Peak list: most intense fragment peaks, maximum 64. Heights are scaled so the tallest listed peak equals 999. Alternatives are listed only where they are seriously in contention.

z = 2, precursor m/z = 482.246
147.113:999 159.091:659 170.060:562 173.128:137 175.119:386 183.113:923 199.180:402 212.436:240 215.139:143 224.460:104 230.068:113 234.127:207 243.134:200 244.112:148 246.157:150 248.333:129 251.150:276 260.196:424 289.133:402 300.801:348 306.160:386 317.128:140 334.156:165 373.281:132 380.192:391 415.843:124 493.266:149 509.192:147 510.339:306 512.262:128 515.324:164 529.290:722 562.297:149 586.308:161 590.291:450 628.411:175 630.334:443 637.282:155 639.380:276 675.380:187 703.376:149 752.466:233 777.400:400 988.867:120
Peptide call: WFTPWAR
Conf.: very high
Competing matches: none
Formula: C49H62N12O9; Bond coverage: 5 of 6
Peak labels: 529.290: y4; 159.091: imm. W; 630.334: y5; 777.400: y6; 175.119: y1; 306.160: a2; 334.156: b2; 246.157: y2; 512.262: y4-NH3

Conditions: The sample was obtained from Rattus norvegicus. Experimental condition: strain: Sprague-Dawley; material: liver; treatment: disulfiram; dose: 100 mg/kg body weight; medium: standard diet; time: 12 weeks. The enzyme used for digestion was trypsin. The instrument was Q Exactive, and the fragmentation method was HCD.